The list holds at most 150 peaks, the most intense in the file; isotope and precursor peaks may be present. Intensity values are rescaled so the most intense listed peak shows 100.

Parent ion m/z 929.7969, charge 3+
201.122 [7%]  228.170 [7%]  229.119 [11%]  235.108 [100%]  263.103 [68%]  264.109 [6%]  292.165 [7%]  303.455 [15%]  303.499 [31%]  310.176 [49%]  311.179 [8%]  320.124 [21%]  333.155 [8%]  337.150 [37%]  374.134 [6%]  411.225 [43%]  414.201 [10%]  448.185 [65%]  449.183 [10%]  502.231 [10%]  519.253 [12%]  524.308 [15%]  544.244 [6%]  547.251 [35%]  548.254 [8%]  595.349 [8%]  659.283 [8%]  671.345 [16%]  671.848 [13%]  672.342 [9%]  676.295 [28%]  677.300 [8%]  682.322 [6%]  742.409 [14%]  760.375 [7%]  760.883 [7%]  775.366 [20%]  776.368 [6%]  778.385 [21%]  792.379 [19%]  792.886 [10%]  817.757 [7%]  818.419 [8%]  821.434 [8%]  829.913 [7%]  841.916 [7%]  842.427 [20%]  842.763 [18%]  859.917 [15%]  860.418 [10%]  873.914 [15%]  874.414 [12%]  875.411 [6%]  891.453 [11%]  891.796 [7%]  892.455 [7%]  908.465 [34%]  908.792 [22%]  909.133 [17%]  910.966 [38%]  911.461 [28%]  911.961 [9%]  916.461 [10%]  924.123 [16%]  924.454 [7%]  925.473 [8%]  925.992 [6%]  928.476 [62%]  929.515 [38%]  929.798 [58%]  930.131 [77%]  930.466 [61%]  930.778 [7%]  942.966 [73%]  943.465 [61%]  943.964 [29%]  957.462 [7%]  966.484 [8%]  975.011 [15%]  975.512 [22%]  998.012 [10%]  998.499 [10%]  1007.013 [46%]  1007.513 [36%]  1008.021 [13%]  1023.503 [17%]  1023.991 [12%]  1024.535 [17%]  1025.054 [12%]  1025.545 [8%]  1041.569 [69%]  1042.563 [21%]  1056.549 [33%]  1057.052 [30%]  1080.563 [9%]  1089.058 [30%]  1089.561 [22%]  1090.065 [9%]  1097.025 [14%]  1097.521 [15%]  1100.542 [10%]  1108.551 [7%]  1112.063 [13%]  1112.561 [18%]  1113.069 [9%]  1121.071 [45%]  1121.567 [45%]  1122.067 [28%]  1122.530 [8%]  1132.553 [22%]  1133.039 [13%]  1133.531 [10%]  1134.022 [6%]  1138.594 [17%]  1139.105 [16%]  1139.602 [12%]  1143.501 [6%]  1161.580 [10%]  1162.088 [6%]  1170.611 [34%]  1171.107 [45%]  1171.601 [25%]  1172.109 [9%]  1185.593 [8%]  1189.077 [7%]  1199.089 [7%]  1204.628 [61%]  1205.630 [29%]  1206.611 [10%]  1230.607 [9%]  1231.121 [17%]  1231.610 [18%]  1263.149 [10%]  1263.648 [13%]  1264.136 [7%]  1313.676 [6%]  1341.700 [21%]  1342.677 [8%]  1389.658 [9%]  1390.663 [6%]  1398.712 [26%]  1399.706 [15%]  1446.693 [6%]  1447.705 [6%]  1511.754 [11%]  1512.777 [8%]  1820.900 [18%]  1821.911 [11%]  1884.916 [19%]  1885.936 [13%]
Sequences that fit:
#1 DFGQVEVKPEM(ox)IGHYLGEFALTYK (98%)
Modified residues: oxidation on M11; Monoisotopic mass: 2786.3626 Da; Bonds covered: 18 of 23; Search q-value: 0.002; Protein's organism: Drosophila melanogaster
Identified fragments: 310.176 (y2) | 411.225 (y3) | 524.308 (y4) | 595.349 (y5) | 742.409 (y6) | 1041.569 (y9) | 1204.628 (y10) | 1341.700 (y11) | 671.345 (y11^2) | 1398.712 (y12) | 829.913 (y14^2) | 1884.916 (y16) | 942.966 (y16^2) | 1007.013 (y17^2) | 1056.549 (y18^2) | 1121.071 (y19^2) | 1170.611 (y20^2) | 1263.149 (y22^2) | 842.427 (y22^3) | 891.453 (y23^3) | 263.103 (b2) | 320.124 (b3) | 448.185 (b4) | 547.251 (b5) | 676.295 (b6) | 775.366 (b7) | 1389.658 (b12) | 1446.693 (b13) | 792.379 (b14^2) | 873.914 (b15^2) | 1023.503 (b18^2) | 1097.025 (b19^2) | 1132.553 (b20^2) | 1189.077 (b21^2) | 292.165 (y2-18) | 1024.535 (y9-17) | 910.966 (y16-64^2) | 975.011 (y17-64^2) | 998.012 (y17-18^2) | 998.499 (y17-17^2) | 1112.063 (y19-18^2) | 1161.580 (y20-18^2) | 1230.607 (b22-18^2) | 235.108 (a2) | 908.465 (precursor-64^3) | 924.123 (precursor-17^3) | 929.798 (precursor^3) | 201.122 (int. VE-28) | 228.170 (int. VK) | 229.119 (int. VE) | 333.155 (int. FGQ) | 414.201 (int. GQVE) | 502.231 (int. KPEM(ox)) | 544.244 (int. PEM(ox)IG) | 264.109 (b2 iso1) | 311.179 (y2 iso1) | 548.254 (b5 iso1) | 671.848 (y11^2 iso1) | 677.300 (b6 iso1) | 776.368 (b7 iso1) | 792.886 (b14^2 iso1) | 842.763 (y22^3 iso1) | 874.414 (b15^2 iso1) | 891.796 (y23^3 iso1) | 908.792 (precursor-64^3 iso1) | 909.133 (precursor-64^3 iso2) | 911.461 (y16-64^2 iso1) | 911.961 (y16-64^2 iso2) | 924.454 (precursor-17^3 iso1) | 930.131 (precursor^3 iso1) | 930.466 (precursor^3 iso2) | 943.465 (y16^2 iso1) | 943.964 (y16^2 iso2) | 975.512 (y17-64^2 iso1) | 1007.513 (y17^2 iso1) | 1008.021 (y17^2 iso2) | 1025.545 (y9-17 iso1) | 1042.563 (y9 iso1) | 1057.052 (y18^2 iso1) | 1097.521 (b19^2 iso1) | 1112.561 (y19-18^2 iso1) | 1113.069 (y19-18^2 iso2) | 1121.567 (y19^2 iso1) | 1122.067 (y19^2 iso2) | 1162.088 (y20-18^2 iso1) | 1171.107 (y20^2 iso1) | 1171.601 (y20^2 iso2) | 1172.109 (y20^2 iso3) | 1205.630 (y10 iso1) | 1263.648 (y22^2 iso1) | 1390.663 (b12 iso1) | 1399.706 (y12 iso1) | 1447.705 (b13 iso1)

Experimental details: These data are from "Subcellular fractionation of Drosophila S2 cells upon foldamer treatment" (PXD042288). Sampled organism(s): Drosophila melanogaster. The sample: material: cultured cells; medium: Schneider's Drosophila medium; time: 48 h. The sample was digested using trypsin. Peptides were fragmented with HCD and the spectra were recorded on Q Exactive HF.